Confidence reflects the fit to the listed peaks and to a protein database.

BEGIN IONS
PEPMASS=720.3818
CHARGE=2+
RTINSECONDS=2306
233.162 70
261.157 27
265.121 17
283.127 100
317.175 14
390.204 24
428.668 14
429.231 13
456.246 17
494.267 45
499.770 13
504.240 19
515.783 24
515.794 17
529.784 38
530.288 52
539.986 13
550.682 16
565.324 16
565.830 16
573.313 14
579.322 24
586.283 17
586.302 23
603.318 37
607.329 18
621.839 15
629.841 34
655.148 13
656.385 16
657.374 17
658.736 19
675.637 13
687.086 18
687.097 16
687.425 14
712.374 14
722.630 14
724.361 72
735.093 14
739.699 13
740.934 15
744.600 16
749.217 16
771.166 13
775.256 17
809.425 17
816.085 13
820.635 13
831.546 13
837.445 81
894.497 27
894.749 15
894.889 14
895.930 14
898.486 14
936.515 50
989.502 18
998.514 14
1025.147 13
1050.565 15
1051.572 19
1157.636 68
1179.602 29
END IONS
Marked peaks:
ion	m/z
y2	283.127
y7	837.445
y6	724.361
a2	233.162
b10	1157.636
y8	936.515
b8++	494.267
b9++	529.784
b5	603.318
b11++	629.841
y10	1179.602
b2	261.157
b3	390.204
b10++	579.322
b4	504.240
y9 isotope	1051.572
y2-H2O	265.121
b5-NH3	586.283
LENV internal	456.246
y9	1050.565
Potential peptides:
1. FLENVIRDAVTY (confidence 0.99)
Chemical formula: C66H102N16O20
Calculated mass: 1438.7456 Da
Precursor error: +2.4 ppm
Intensity explained: 53%
Backbone bonds with an ion: 9 of 11
Observed mass: 1438.749 Da

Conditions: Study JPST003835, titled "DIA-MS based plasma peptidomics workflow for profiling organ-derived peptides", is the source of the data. The sample was taken from Mus musculus. Conditions of this sample: material: cerebellum; extract: endogenous peptide extract. Undigested sample; no protease applied. Tandem mass spectra were obtained on timsTOF HT.